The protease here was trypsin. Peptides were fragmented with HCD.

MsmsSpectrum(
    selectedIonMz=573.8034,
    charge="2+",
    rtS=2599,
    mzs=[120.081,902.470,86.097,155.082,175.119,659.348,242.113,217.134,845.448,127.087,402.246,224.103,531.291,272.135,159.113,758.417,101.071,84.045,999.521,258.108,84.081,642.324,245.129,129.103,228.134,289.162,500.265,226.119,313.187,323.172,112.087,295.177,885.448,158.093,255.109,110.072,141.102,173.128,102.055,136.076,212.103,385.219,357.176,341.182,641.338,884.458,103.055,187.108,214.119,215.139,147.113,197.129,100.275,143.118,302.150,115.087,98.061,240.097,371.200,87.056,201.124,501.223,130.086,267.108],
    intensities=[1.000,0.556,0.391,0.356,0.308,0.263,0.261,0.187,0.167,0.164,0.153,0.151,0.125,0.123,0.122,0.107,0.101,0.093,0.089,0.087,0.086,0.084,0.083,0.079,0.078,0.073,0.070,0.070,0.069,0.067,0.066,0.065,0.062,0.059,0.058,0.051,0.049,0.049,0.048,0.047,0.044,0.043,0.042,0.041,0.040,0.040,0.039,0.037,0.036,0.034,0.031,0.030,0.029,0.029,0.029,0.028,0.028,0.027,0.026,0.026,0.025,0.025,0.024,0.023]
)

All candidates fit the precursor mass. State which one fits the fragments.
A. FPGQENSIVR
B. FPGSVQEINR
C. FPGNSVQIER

Chosen: B (FPGSVQEINR).

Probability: 0.90
Assignments: {"Imm-E-H2O": 84.045, "Imm-L/I": 86.097, "Imm-N": 87.056, "Imm-Q": 101.071, "Imm-E": 102.055, "Imm-R-NH3": 112.087, "Imm-F": 120.081, "internal PG-CO": 127.087, "internal PG": 155.082, "y1-NH3": 158.093, "internal SV-CO": 159.113, "y1": 175.119, "internal SV": 187.108, "a2": 217.134, "internal PGS-H2O": 224.103, "internal VQ": 228.134, "internal QE-H2O": 240.097, "internal PGS": 242.113, "b2": 245.129, "internal QE": 258.108, "y2-NH3": 272.135, "y2": 289.162, "b3": 302.150, "internal PGSV": 341.182, "internal VQE": 357.176, "y6-NH3²⁺": 371.200, "y3-NH3": 385.219, "y3": 402.246, "y9²⁺": 500.265, "y4": 531.291, "y5-H2O": 641.338, "y5-NH3": 642.324, "y5": 659.348, "y6": 758.417, "y7": 845.448, "y8-H2O": 884.458, "y8-NH3": 885.448, "y8": 902.470, "y9": 999.521}